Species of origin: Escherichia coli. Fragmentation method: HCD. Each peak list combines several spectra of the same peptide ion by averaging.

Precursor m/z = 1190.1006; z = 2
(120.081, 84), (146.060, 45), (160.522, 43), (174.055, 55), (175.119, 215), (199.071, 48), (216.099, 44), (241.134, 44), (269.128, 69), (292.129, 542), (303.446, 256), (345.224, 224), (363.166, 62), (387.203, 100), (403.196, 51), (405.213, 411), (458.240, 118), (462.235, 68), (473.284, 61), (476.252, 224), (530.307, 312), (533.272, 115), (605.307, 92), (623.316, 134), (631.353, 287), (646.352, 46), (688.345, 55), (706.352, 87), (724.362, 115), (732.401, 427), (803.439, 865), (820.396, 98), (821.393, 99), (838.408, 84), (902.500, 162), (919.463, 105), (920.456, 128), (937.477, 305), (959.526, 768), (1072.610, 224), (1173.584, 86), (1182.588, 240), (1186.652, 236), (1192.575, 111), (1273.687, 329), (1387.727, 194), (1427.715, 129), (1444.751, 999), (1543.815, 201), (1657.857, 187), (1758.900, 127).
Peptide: TWLAFTN[Deamidated]VGN[Deamidated]SNLGVATTGQGIR
Reliability: 98%
Elemental formula: C104H163N29O35; Share of listed intensity explained: 43%; Residues the ladder does not order: T1-N10, G21-I22
What each peak is:
mz,ion
120.081,imm. F
175.119,y1
345.224,y3
473.284,y4
530.307,y5
631.353,y6
732.401,y7
803.439,y8
902.500,y9
959.526,y10
1072.610,y11
1186.652,y12
1273.687,y13
1427.715,y15-H2O